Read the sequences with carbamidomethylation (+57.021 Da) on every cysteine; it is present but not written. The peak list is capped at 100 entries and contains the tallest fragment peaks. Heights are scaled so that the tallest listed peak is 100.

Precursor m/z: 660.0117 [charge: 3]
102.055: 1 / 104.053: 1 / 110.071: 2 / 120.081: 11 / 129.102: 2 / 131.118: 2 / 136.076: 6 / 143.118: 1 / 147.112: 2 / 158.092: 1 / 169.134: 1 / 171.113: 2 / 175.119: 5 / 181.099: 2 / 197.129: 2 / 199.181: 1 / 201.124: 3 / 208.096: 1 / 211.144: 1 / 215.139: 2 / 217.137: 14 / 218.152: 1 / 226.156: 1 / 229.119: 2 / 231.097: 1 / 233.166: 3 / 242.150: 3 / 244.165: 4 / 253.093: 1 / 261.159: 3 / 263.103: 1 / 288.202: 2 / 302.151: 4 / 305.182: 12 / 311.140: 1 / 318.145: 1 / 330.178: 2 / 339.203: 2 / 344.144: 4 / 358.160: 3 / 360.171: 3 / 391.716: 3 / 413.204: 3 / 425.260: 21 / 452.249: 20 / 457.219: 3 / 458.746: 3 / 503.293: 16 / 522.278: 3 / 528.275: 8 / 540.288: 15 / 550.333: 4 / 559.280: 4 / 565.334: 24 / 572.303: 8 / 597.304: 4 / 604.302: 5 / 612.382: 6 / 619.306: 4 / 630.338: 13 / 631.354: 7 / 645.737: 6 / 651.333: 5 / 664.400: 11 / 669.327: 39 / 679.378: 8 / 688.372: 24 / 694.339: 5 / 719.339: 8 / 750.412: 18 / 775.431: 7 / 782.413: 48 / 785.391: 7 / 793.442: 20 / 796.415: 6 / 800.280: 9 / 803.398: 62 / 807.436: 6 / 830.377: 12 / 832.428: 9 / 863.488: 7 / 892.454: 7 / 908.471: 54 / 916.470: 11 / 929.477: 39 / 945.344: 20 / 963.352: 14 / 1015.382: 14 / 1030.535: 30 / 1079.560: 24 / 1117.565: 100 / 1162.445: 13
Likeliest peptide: MIGLAGSPTELDEVLFSAK, near certain, 99%
Chemical formula: C88H144N20O29S
Monoisotopic mass: 1977.0129 Da
Precursor mass error: +0.2 ppm
Bonds covered: 10 of 18
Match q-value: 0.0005
From protein: Uncharacterized protein (PPAR00522_LOCUS17100, A0A7S0YMV7)
What each peak is: y8 = 908.471, y5 = 565.334, y7 = 793.442, y4 = 452.249, a2 = 217.137, b7 = 630.338, y3 = 305.182, F immonium = 120.081, y6 = 664.400, y7-H2O = 775.431, b3 = 302.151, internal-DEV = 344.144, internal-GLA = 242.150, internal-ELD = 358.160, y2-NH3 = 201.124, y1-H2O = 129.102, y1 = 147.112, y2 = 218.152, E immonium = 102.055, M immonium = 104.053

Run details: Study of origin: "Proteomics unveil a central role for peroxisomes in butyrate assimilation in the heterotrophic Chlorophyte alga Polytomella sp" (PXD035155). Material from Polytomella sp. SAG 198.80 was analysed. Conditions of this sample: strain: SAG 198.80; material: cells; medium: HBP medium with butyrate (1 gC/L); time: exponential growth phase. Digestion protease: trypsin. The instrument in this experiment was Q Exactive HF.